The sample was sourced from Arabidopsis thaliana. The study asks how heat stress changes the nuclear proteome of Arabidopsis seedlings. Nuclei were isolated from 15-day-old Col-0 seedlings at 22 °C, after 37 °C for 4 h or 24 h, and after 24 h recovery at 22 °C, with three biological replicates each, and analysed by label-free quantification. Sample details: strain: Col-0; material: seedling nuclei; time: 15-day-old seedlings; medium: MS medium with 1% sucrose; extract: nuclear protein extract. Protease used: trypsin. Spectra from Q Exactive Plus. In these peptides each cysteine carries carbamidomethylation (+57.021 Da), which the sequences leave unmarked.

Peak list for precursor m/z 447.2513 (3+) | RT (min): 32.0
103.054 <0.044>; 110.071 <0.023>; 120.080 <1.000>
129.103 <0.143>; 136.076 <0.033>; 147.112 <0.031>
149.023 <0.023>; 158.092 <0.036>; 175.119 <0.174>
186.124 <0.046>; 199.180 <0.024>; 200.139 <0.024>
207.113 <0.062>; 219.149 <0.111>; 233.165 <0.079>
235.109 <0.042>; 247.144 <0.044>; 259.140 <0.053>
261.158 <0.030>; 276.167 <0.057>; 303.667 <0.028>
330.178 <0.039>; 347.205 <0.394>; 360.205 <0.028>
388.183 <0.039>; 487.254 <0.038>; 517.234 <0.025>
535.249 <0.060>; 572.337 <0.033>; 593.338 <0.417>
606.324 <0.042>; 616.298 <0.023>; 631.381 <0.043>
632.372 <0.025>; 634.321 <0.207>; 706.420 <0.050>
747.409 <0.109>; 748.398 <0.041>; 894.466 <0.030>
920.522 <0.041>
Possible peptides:
#1 FSGKDVIFVATR: 0.99
Elemental formula: C62H98N16O17; Theoretical neutral mass: 1338.7296 Da; Precursor error: +1.9 ppm; Cleavages seen: 9 of 11; From protein: Small ribosomal subunit protein eS7y (RPS7B, Q9M885); Position in protein: 88-99; Organism: Arabidopsis thaliana; Observed mass: 1338.732 Da
Peak assignments: 120.080 = F immonium | 158.092 = y1-17 | 175.119 = y1 | 186.124 = GK internal | 207.113 = a2 | 219.149 = FV-28 internal | 233.165 = IF-28 internal | 235.109 = b2 | 247.144 = FV internal | 259.140 = y2-17 | 261.158 = IF internal | 276.167 = y2 | 330.178 = y3-17 | 347.205 = y3 | 388.183 = SGKD internal | 535.249 = b5 | 593.338 = y5 | 606.324 = a6 | 634.321 = b6 | 706.420 = y6 | 747.409 = b7 | 894.466 = b8 | 920.522 = y8